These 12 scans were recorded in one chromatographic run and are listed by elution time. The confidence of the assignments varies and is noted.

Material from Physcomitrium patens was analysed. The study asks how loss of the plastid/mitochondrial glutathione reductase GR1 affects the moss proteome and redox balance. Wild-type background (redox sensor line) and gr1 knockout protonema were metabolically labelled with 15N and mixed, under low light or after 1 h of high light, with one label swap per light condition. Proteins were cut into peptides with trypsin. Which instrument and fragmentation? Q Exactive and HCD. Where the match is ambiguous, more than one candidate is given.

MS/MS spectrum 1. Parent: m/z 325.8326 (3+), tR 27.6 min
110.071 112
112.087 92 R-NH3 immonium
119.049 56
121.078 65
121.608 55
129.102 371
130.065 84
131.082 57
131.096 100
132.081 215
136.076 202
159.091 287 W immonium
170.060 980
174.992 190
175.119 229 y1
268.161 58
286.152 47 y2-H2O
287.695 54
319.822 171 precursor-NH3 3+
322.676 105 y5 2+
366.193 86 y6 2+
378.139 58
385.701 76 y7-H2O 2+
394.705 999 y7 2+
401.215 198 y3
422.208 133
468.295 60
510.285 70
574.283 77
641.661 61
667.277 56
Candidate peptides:
1. WGSSRPER picked at isotope +1 [99%]

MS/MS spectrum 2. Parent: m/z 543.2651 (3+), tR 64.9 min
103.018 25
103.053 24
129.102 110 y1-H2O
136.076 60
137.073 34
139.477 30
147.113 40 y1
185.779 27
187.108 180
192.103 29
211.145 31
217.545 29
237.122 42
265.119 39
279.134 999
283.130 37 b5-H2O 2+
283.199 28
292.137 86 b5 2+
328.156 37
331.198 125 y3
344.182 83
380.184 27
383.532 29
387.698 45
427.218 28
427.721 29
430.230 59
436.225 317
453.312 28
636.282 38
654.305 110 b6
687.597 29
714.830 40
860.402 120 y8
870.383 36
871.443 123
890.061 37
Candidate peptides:
1. QHAVM(+15.99)AIGVDEEPSK picked at isotope +1 [85%]
2. another sequence or form [15%]

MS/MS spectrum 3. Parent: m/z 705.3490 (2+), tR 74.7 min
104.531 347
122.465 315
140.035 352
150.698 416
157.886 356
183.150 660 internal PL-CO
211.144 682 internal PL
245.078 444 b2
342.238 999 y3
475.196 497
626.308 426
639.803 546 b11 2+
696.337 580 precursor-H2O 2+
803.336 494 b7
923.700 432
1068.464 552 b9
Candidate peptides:
1. EDVSEKDQHPLL [60%]
2. another sequence or form [40%]

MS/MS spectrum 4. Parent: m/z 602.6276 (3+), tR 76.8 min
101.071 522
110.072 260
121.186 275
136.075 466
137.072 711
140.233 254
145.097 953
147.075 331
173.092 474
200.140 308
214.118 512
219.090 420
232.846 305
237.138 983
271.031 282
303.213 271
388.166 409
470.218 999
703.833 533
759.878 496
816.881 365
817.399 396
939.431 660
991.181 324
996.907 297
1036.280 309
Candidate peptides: no reliable match

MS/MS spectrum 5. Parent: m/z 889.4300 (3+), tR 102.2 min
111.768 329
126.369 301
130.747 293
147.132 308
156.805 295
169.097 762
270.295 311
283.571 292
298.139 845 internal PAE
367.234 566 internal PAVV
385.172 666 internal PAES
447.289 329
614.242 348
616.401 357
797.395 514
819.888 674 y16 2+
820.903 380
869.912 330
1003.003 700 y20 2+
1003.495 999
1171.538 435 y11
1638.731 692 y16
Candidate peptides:
1. SSTPAESPAVVPVAEAPSHTPTSDSDK picked at isotope +2 [60%]
2. another sequence or form [40%]

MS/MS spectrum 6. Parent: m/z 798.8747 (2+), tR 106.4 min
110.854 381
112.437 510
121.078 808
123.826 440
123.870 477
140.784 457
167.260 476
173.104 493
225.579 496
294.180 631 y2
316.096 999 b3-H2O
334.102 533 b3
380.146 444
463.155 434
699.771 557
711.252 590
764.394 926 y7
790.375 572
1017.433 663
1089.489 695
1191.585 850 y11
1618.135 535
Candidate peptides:
1. EGM(+15.99)AGQELGDQAVFK picked at isotope +1 [85%]
2. another sequence or form [15%]

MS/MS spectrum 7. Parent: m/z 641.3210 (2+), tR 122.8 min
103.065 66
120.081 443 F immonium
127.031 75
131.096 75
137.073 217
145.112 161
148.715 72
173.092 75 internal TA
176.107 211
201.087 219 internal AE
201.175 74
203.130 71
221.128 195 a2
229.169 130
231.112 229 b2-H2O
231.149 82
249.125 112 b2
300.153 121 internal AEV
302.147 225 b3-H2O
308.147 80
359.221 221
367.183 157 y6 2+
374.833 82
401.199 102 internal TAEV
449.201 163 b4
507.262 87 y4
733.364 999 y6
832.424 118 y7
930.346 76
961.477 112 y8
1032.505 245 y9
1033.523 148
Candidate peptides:
1. FTAEVPEFQGR picked at isotope +1 [99%]

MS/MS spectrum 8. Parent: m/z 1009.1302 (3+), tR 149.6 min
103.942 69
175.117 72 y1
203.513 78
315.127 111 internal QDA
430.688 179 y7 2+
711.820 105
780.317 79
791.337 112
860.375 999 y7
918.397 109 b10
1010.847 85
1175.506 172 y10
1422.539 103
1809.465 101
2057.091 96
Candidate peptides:
1. TVGMEGSGAQYQNVQDAIDSIPESNEER picked at isotope +1 [55%]
2. another sequence or form [45%]

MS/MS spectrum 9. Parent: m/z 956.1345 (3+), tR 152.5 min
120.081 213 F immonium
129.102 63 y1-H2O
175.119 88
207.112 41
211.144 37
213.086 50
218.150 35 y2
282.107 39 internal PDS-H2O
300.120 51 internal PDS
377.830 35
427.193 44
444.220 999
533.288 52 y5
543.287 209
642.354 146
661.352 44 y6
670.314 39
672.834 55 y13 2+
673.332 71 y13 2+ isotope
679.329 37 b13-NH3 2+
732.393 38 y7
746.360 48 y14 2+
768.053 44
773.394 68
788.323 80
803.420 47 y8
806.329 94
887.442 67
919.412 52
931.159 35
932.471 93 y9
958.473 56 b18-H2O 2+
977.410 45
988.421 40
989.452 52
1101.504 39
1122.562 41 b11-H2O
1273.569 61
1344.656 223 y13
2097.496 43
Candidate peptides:
1. KPIAVEDDANSFSFPDSIEAAQESVAK picked at isotope +1 [85%]
2. another sequence or form [15%]

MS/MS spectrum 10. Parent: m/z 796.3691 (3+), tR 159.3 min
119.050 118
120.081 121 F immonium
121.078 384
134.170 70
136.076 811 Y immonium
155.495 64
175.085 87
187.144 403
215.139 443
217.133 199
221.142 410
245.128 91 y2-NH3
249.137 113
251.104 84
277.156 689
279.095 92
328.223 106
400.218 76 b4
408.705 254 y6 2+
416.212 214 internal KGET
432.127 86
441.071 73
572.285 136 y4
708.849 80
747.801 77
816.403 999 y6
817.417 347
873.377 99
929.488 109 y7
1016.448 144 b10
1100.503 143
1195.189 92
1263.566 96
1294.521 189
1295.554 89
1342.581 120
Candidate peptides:
1. AAEKGETVDDYDYLPFFYSR picked at isotope +1 [90%]

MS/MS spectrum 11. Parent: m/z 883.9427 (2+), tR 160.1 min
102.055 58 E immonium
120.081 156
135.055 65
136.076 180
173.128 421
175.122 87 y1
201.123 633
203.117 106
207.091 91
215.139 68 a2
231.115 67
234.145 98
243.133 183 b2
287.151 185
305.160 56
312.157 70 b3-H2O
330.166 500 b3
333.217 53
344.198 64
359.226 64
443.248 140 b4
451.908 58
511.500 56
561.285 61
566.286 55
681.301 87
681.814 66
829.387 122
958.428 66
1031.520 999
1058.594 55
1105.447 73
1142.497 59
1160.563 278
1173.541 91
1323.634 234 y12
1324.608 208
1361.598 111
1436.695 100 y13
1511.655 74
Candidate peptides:
1. IESLSTM(+15.99)VINSAVDDR picked at isotope +1 [40%]
2. another sequence or form [60%]

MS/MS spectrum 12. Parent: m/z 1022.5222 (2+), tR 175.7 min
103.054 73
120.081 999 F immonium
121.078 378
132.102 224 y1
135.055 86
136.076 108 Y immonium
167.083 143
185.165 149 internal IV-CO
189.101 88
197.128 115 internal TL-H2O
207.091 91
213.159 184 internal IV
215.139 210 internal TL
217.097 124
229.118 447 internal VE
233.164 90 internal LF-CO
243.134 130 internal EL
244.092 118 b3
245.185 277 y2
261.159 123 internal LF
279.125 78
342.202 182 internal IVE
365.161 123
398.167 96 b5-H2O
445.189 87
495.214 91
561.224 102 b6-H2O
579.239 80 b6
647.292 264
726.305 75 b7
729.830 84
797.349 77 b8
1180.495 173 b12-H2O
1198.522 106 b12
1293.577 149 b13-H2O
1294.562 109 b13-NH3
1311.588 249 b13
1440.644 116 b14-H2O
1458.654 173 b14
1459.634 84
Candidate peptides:
1. AGDATYFADQGTLFIVELL [99%]